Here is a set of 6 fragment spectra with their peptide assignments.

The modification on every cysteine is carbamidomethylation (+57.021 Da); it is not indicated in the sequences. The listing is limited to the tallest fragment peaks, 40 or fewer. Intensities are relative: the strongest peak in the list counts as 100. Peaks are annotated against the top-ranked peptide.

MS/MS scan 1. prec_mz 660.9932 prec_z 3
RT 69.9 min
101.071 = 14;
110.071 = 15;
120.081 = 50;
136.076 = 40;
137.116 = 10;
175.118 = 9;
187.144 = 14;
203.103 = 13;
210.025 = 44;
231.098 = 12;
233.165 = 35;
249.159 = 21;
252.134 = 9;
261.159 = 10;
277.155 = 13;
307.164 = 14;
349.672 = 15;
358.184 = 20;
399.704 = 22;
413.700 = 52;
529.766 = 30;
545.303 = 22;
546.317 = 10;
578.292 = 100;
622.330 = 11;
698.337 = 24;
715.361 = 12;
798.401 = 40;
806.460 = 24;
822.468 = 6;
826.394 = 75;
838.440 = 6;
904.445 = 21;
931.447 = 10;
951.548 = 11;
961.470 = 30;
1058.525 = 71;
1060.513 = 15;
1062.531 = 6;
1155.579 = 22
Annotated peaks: 175.118: y1 +R, 545.303: y4 +EQI, 904.445: y7 +PFD, 961.470: y8 +G, 1058.525: y9 +P, 529.766: y9 2+, 1155.579: y10 +P, 578.292: y10 2+, 698.337: b6, 349.672: b6 2+, 826.394: b7 +Q, 413.700: b7 2+, 798.401: a7, 252.134: int PPG, 101.071: imm(Q), 110.071: imm(H), 120.081: imm(F)
Sequences that fit:
1) FREAHGQPPGPFDEQIR (good, 90%)
Elemental formula: C88H129N27O26
Species: Homo sapiens

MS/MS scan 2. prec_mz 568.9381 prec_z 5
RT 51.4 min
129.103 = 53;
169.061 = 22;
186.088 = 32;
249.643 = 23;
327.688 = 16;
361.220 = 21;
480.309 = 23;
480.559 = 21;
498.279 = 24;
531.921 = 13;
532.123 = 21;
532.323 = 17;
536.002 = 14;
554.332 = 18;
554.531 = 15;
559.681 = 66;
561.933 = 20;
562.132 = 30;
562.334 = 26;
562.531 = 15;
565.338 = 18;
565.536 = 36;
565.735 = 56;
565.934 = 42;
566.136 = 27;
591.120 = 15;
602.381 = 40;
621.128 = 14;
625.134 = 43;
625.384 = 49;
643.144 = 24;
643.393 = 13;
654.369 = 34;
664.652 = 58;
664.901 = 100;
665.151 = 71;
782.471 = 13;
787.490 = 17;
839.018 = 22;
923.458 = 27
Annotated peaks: 361.220: y3 +SVR, 498.279: y4 +H, 249.643: y4 2+, 654.369: y6 +GV, 327.688: y6 2+, 782.471: y7 +K, 536.002: y15 3+, 839.018: y16 2+ +A, 559.681: y16 3+, 602.381: y17 3+ +K, 787.490: y22 3+, 531.921: y25 5+ +SAH, 186.088: b2 +GQ, 923.458: b9, 169.061: b2-NH3, 565.338: parent-H2O 5+, 565.536: parent-NH3 5+, 532.123: y25 5+ isotope, 532.323: y25 5+ 2nd isotope, 565.735: parent-NH3 5+ isotope, 565.934: parent-NH3 5+ 2nd isotope, 566.136: parent-NH3 5+ 3rd isotope
Sequences that fit:
1) GQSAHSLLEIKAVALRTVAIKGVHSVR (good, 90%)
Elemental formula: C125H218N40O35
Species: Homo sapiens

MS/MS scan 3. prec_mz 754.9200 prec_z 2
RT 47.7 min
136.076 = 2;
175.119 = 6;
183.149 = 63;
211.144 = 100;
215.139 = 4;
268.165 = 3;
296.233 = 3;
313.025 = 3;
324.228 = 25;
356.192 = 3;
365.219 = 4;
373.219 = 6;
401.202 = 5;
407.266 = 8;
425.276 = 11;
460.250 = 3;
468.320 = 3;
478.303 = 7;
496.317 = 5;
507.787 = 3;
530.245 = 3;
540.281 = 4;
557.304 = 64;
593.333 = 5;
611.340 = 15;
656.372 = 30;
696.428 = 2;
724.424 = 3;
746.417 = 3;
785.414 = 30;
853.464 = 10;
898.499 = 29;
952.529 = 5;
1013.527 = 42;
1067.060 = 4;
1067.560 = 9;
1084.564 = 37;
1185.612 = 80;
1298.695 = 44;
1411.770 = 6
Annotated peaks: 175.119: y1 +R, 373.219: y3 +PT, 460.250: y4 +S, 557.304: y5 +P, 656.372: y6 +V, 785.414: y7 +E, 898.499: y8 +L, 1013.527: y9 +D, 1084.564: y10 +A, 1185.612: y11 +T, 1298.695: y12 +I, 1411.770: y13 +L, 211.144: b2 +PL, 324.228: b3 +I, 425.276: b4 +T, 496.317: b5 +A, 611.340: b6 +D, 724.424: b7 +L, 853.464: b8 +E, 952.529: b9 +V, 356.192: y3-NH3, 540.281: y5-NH3, 407.266: b4-H2O, 478.303: b5-H2O, 593.333: b6-H2O, 183.149: a2, 296.233: a3, 468.320: a5, 696.428: a7, 215.139: int IT, 401.202: int ITAD
Sequences that fit:
1) PLITADLEVPSPTR (firm, 99%)
Elemental formula: C67H113N17O22
Species: Homo sapiens

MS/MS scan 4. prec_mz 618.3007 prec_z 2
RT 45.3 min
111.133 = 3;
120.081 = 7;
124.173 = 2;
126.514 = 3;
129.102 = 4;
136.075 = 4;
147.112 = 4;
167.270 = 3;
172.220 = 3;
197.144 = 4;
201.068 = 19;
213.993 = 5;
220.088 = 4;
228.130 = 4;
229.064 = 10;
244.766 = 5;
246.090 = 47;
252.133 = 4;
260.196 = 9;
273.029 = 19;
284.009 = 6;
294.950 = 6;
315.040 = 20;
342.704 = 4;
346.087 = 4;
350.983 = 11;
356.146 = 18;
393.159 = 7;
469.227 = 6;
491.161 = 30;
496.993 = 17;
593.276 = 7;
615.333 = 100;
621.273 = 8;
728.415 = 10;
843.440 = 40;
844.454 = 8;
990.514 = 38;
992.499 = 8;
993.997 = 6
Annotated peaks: 147.112: y1 +K, 260.196: y2 +I, 615.333: y5 +PEE, 728.415: y6 +I, 843.440: y7 +D, 990.514: y8 +F, 246.090: b2 +MN, 393.159: b3 +F, 621.273: b5 +DI, 129.102: y1-H2O, 229.064: b2-NH3, 491.161: b4-NH3, 593.276: a5, 356.146: int PEE, 469.227: int IPEE, 120.081: imm(F)
Sequences that fit:
1) MNFDIPEEIK (firm, 99%)
Elemental formula: C55H86N12O18S
Species: Homo sapiens

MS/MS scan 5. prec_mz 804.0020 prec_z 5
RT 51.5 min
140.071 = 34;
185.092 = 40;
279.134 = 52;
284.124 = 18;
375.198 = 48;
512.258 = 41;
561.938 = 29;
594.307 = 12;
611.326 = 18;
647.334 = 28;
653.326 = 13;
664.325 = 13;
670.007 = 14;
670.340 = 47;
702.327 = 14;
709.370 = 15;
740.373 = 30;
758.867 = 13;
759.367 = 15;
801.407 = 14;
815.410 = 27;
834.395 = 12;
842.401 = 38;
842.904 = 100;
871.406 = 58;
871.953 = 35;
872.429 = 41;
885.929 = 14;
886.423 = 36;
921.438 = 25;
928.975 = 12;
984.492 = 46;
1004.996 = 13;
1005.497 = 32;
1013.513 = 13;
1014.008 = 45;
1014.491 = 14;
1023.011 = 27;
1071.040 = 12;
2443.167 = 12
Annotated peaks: 375.198: y4, 512.258: y5 +H, 611.326: y6 +V, 740.373: y7 +E, 871.406: y8 +M, 984.492: y9 +L, 842.401: y16 2+, 561.938: y16 3+, 921.438: y18 2+ +AS, 702.327: b12-NH3 2+, 758.867: b13-NH3 2+, 815.410: b14-NH3 2+, 871.953: b15-NH3 2+, 928.975: b16-NH3 2+, 1023.011: b18-NH3 2+, 185.092: int PS, 284.124: int PAD, 759.367: b13-NH3 2+ isotope
Sequences that fit:
1) QTPSQYLAQHEHLLLNTSIASPADSSELLMEVHGNGK (good, 90%)
Elemental formula: C173H275N49O59S
Species: Homo sapiens

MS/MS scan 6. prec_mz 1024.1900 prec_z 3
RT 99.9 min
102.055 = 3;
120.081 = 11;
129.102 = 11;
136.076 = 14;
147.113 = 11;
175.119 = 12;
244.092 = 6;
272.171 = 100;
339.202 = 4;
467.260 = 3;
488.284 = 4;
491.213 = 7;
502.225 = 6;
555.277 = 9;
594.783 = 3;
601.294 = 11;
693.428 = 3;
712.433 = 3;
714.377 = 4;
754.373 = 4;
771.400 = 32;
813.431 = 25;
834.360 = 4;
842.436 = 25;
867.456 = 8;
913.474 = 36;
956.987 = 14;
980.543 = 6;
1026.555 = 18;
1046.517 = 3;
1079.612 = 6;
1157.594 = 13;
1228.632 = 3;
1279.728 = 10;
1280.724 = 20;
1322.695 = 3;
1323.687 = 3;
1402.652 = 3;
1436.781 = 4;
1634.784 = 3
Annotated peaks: 175.119: y1 +R, 272.171: y2 +P, 502.225: y4 +DD, 601.294: y5 +V, 714.377: y6 +L, 771.400: y7 +G, 842.436: y8 +A, 913.474: y9 +A, 1026.555: y10 +I, 1157.594: y11 +M, 1228.632: y12 +A, 1634.784: y15 +YEN, 555.277: b6, 754.373: b8 +AQ, 867.456: b9 +L, 980.543: b10 +L, 1079.612: b11 +V, 1322.695: b13 +DQ, 244.092: int DQ, 339.202: int PGLA, 467.260: int PGLAQ, 102.055: imm(E), 136.076: imm(Y), 1323.687: b13 isotope
Sequences that fit:
1) ASEPGLAQLLVDQIYENAMIAAGLVDDPR as its M+1 isotope (good, 90%)
Elemental formula: C134H217N35O45S
Species: Homo sapiens

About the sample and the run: Sample organism: Homo sapiens. Proteins were proteolysed with trypsin. The peptide ions were fragmented by HCD.